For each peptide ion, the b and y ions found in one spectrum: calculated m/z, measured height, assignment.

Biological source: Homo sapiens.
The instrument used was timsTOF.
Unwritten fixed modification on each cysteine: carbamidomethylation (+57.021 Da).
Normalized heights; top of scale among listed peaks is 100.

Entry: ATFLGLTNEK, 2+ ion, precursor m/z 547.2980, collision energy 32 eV
• mass:276.155 ab:68 id:y2
• mass:320.160 ab:100 id:b3
• mass:390.198 ab:65 id:y3
• mass:433.245 ab:50 id:b4
• mass:490.266 ab:56 id:b5
• mass:491.246 ab:48 id:y4
• mass:604.330 ab:58 id:y5
• mass:661.352 ab:76 id:y6
• mass:774.436 ab:64 id:y7
• mass:921.504 ab:93 id:y8

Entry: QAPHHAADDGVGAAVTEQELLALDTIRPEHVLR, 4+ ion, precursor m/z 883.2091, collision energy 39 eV
• mass:500.715 ab:44 id:b10^2
• mass:524.330 ab:28 id:y4
• mass:550.249 ab:43 id:b11^2
• mass:560.833 ab:51 id:y9^2
• mass:578.760 ab:100 id:b12^2
• mass:614.279 ab:80 id:b13^2
• mass:642.311 ab:31 id:b6
• mass:649.797 ab:53 id:b14^2
• mass:674.888 ab:55 id:y11^2
• mass:699.331 ab:49 id:b15^2
• mass:710.407 ab:35 id:y12^2
• mass:749.855 ab:49 id:b16^2
• mass:750.426 ab:58 id:y6
• mass:766.949 ab:38 id:y13^2
• mass:814.377 ab:49 id:b17^2
• mass:823.491 ab:55 id:y14^2
• mass:828.375 ab:41 id:b8
• mass:878.406 ab:54 id:b18^2
• mass:888.012 ab:36 id:y15^2
• mass:943.402 ab:27 id:b9
• mass:952.042 ab:71 id:y16^2
• mass:999.469 ab:37 id:b20^2
• mass:1000.423 ab:51 id:b10
• mass:1016.563 ab:43 id:y17^2
• mass:1056.011 ab:31 id:b21^2
• mass:1067.087 ab:41 id:y18^2
• mass:1099.492 ab:52 id:b11
• mass:1116.621 ab:30 id:y19^2
• mass:1152.140 ab:25 id:y20^2
• mass:1205.585 ab:45 id:b24^2
• mass:1216.169 ab:40 id:y22^2
• mass:1227.550 ab:29 id:b13
• mass:1265.703 ab:5 id:y23^2

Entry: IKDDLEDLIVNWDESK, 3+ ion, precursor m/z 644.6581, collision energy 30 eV
• mass:234.145 ab:44 id:y2
• mass:357.687 ab:75 id:b6^2
• mass:471.743 ab:77 id:b8^2
• mass:478.214 ab:77 id:y4
• mass:664.294 ab:59 id:y5
• mass:714.367 ab:47 id:b6
• mass:778.337 ab:62 id:y6
• mass:829.394 ab:34 id:b7
• mass:877.405 ab:31 id:y7
• mass:942.478 ab:38 id:b8
• mass:990.489 ab:62 id:y8
• mass:1055.562 ab:100 id:b9

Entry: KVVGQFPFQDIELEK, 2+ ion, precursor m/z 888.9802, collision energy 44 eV
• mass:389.239 ab:100 id:y3
• mass:512.319 ab:100 id:b5
• mass:518.282 ab:61 id:y4
• mass:631.366 ab:74 id:y5
• mass:903.509 ab:97 id:b8
• mass:1118.573 ab:76 id:y9

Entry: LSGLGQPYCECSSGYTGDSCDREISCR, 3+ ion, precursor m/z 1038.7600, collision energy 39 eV
• mass:422.182 ab:58 id:y3
• mass:556.309 ab:71 id:b6
• mass:881.860 ab:60 id:y15^2
• mass:1005.391 ab:100 id:y17^2
• mass:1069.912 ab:91 id:y18^2
• mass:1279.986 ab:19 id:y21^2
• mass:1352.561 ab:40 id:b12

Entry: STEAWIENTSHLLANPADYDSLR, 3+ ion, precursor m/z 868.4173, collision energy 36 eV
• mass:318.130 ab:75 id:b3
• mass:389.167 ab:87 id:b4
• mass:468.725 ab:54 id:y8^2
• mass:575.246 ab:56 id:b5
• mass:628.781 ab:49 id:b11^2
• mass:653.325 ab:34 id:y5
• mass:685.323 ab:98 id:b12^2
• mass:688.330 ab:41 id:b6
• mass:741.865 ab:83 id:b13^2
• mass:742.878 ab:100 id:y13^2
• mass:768.352 ab:29 id:y6
• mass:777.383 ab:28 id:b14^2
• mass:817.373 ab:36 id:b7
• mass:834.405 ab:20 id:b15^2
• mass:839.389 ab:45 id:y7
• mass:893.940 ab:33 id:y16^2
• mass:936.442 ab:21 id:y8
• mass:958.461 ab:84 id:y17^2
• mass:1015.003 ab:58 id:y18^2
• mass:1050.485 ab:24 id:y9
• mass:1108.043 ab:33 id:y19^2
• mass:1208.082 ab:38 id:y21^2
• mass:1369.638 ab:22 id:b12

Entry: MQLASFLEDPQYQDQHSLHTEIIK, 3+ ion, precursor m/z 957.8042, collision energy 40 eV
• mass:260.106 ab:47 id:b2
• mass:373.190 ab:52 id:b3
• mass:444.228 ab:26 id:b4
• mass:531.260 ab:33 id:b5
• mass:603.371 ab:20 id:y5
• mass:678.328 ab:30 id:b6
• mass:740.430 ab:33 id:y6
• mass:791.412 ab:25 id:b7
• mass:806.410 ab:60 id:y13^2
• mass:918.966 ab:84 id:y15^2
• mass:920.455 ab:29 id:b8
• mass:940.546 ab:16 id:y8
• mass:976.479 ab:34 id:y16^2
• mass:1035.482 ab:53 id:b9
• mass:1041.000 ab:40 id:y17^2
• mass:1077.605 ab:37 id:y9
• mass:1097.542 ab:34 id:y18^2
• mass:1135.021 ab:49 id:b19^2
• mass:1171.077 ab:32 id:y19^2
• mass:1214.593 ab:100 id:y20^2
• mass:1250.111 ab:37 id:y21^2
• mass:1306.653 ab:76 id:y22^2
• mass:1320.691 ab:17 id:y11

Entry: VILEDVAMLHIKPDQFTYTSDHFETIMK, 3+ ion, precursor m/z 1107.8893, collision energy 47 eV
• mass:391.237 ab:55 id:y3
• mass:455.286 ab:53 id:b4
• mass:570.313 ab:43 id:b5
• mass:621.328 ab:42 id:y5
• mass:669.382 ab:48 id:b6
• mass:740.419 ab:44 id:b7
• mass:768.396 ab:63 id:y6
• mass:871.459 ab:52 id:b8
• mass:874.403 ab:65 id:y14^2
• mass:905.455 ab:39 id:y7
• mass:980.443 ab:70 id:y16^2
• mass:1044.491 ab:100 id:y17^2
• mass:1101.033 ab:81 id:y18^2
• mass:1107.514 ab:35 id:y9
• mass:1108.077 ab:27 id:b19^2
• mass:1121.602 ab:18 id:b10
• mass:1208.562 ab:38 id:y10

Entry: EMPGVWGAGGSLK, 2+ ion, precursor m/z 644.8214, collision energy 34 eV
• mass:415.165 ab:20 id:b4
• mass:461.272 ab:34 id:y5
• mass:514.233 ab:61 id:b5
• mass:532.309 ab:41 id:y6
• mass:589.330 ab:71 id:y7
• mass:700.312 ab:48 id:b6
• mass:757.334 ab:28 id:b7
• mass:775.410 ab:32 id:y8
• mass:874.478 ab:100 id:y9
• mass:931.500 ab:37 id:y10
• mass:1028.552 ab:24 id:y11

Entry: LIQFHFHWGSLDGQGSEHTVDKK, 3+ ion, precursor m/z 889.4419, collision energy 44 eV
• mass:275.208 ab:62 id:y2
• mass:355.234 ab:7 id:b3
• mass:364.208 ab:67 id:y6^2
• mass:390.235 ab:87 id:y3
• mass:462.248 ab:75 id:b7^2
• mass:489.303 ab:80 id:y4
• mass:502.302 ab:36 id:b4
• mass:555.288 ab:68 id:b8^2
• mass:583.798 ab:72 id:b9^2
• mass:590.351 ab:35 id:y5
• mass:593.297 ab:42 id:y11^2
• mass:627.314 ab:67 id:b10^2
• mass:639.361 ab:39 id:b5
• mass:683.856 ab:37 id:b11^2
• mass:727.410 ab:64 id:y6
• mass:741.370 ab:100 id:b12^2
• mass:769.881 ab:43 id:b13^2
• mass:779.379 ab:48 id:y15^2
• mass:786.430 ab:24 id:b6
• mass:833.910 ab:44 id:b14^2
• mass:856.452 ab:45 id:y7
• mass:862.421 ab:71 id:b15^2
• mass:872.418 ab:36 id:y16^2
• mass:923.489 ab:24 id:b7
• mass:943.484 ab:12 id:y8
• mass:970.458 ab:25 id:b17^2
• mass:1000.506 ab:37 id:y9
• mass:1014.482 ab:60 id:y18^2
• mass:1083.012 ab:50 id:y19^2
• mass:1089.511 ab:24 id:b19^2
• mass:1109.568 ab:25 id:b8
• mass:1128.564 ab:36 id:y10
• mass:1156.546 ab:59 id:y20^2
• mass:1166.589 ab:26 id:b9
• mass:1185.586 ab:41 id:y11
• mass:1196.559 ab:52 id:b21^2
• mass:1220.575 ab:71 id:y21^2
• mass:1260.606 ab:65 id:b22^2
• mass:1300.613 ab:25 id:y12
• mass:1557.750 ab:11 id:y15